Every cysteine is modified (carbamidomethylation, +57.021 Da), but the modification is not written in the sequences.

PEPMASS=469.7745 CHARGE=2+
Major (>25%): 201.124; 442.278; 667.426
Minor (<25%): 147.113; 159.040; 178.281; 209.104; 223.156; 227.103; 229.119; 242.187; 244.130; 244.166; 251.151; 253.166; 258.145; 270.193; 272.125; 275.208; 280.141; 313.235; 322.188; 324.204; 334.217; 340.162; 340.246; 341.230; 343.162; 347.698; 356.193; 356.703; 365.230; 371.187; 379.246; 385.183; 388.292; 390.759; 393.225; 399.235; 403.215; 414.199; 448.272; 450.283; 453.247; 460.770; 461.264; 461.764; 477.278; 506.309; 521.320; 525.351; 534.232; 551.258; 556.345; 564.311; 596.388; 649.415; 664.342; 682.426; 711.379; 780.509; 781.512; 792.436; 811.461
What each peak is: y1 +K at 147.113, y2 +K at 275.208, y3 +I at 388.292, y4 +H at 525.351, y5 +A at 596.388, y6 +A at 667.426, y6 2+ at 334.217, y7 +I at 780.509, y7 2+ at 390.759, b1 +[Carbamyl]-D at 159.040, b2 +I at 272.125, b3 +A at 343.162, b4 +A at 414.199, b5 +H at 551.258, b6 +I at 664.342, b7 +K at 792.436, a2 at 244.130, prec-H2O 2+ at 460.770, prec-NH3 2+ at 461.264, AAH internal at 280.141, AHI internal at 322.188, HIK internal at 379.246, IAAH internal at 393.225, AHIK internal at 450.283, prec-NH3 2+ iso1 at 461.764, y7 iso1 at 781.512
Candidate: [Carbamyl]-DIAAHIKK (prob. 85%) / another sequence or form (prob. 15%)
PTMs: carbamylation on the N-terminus; Formula: C41H71N13O12; Mass error: -0.1 ppm; Matched intensity: 38%; Cleavages seen: 7 of 7; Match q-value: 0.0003; Order taken from the database: none

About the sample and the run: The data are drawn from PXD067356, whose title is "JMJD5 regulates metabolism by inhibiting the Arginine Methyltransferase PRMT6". The study covers Homo sapiens and Mus musculus. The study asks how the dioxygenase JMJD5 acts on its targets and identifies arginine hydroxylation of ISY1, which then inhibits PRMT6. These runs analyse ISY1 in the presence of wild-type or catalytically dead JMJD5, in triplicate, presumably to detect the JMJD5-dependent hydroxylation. Conditions of this sample: genotype: JMJD5 catalytically dead mutant. Enzyme used for proteolysis: trypsin. Note that the data were acquired on Orbitrap Fusion Lumos with HCD fragmentation.